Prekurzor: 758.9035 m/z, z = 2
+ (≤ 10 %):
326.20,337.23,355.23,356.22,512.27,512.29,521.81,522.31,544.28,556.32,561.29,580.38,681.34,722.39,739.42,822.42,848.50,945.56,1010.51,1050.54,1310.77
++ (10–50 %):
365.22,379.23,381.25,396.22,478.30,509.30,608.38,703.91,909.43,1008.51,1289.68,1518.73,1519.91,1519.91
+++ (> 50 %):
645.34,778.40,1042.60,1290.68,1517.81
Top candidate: NLPAIVMPHGGPSAR
How sure: 0.99
Formula: C66H109N21O18S
Error: -3.7 ppm
From protein: Acylamino-acid-releasing enzyme (CCNA_03355, A0A0H3CC42)
Position in protein: 437-451
Protein's organism: Caulobacter vibrioides
Residues the ladder does not order: N1-L2, P3-A4, G10-R15
Fragment matches:
645.34 → y13++
778.40 → y8
1289.68 → y13
909.43 → y9
1008.51 → y10
608.38 → b6
509.30 → b5
381.25 → int(PAIV)
396.22 → b4
512.29 → int(PAIVM)
739.42 → b7
722.39 → b7-NH3
681.34 → y7
561.29 → y11++
580.38 → a6
544.28 → y6

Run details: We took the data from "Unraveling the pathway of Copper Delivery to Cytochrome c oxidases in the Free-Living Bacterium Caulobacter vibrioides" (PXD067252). The biological material was derived from Caulobacter vibrioides NA1000. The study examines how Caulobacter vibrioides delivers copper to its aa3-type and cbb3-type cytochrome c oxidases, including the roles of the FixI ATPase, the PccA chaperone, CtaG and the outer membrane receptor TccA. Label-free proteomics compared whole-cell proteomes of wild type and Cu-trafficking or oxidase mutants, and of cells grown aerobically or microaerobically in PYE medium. Enzymatic digestion was performed using trypsin. The experiment used timsTOF Pro as its mass spectrometer.